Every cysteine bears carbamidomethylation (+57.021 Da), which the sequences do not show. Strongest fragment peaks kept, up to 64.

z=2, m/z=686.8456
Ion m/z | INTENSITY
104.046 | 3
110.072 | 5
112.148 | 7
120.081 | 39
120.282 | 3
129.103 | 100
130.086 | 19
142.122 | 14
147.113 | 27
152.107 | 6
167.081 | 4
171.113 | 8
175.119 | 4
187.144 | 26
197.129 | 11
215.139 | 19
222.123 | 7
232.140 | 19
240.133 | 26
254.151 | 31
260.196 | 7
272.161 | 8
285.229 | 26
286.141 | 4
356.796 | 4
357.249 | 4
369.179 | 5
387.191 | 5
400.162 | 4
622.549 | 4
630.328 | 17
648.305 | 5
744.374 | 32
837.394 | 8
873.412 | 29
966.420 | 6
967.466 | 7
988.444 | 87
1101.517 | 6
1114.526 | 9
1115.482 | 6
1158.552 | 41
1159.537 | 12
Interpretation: LTGIDENGNNIGR
Confidence: 99%
Mods: none
Molecular formula: C55H93N19O22
Monoisotopic mass: 1371.6743 Da
Explained intensity: 47%
Cleavages seen: 8 of 12
Protein match: Lipoprotein (TPE_1915, S6A8T5)
Measured neutral mass: 1371.677 Da
Residues whose order the peaks leave open: L1-T2, G8-I11
Annotated peaks: 171.113 is int GI, 175.119 is y1, 187.144 is a2, 197.129 is b2-H2O, 215.139 is b2, 232.140 is y2, 254.151 is b3-H2O, 272.161 is b3, 286.141 is int GID, 630.328 is y6, 744.374 is y7, 873.412 is y8, 988.444 is y9, 1158.552 is y11

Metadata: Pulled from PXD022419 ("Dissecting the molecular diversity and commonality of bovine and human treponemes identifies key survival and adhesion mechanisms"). Recorded for this sample: organism: Treponema pedis; material: cell pellet. The digest was prepared with trypsin. What were the spectra measured on? Q Exactive.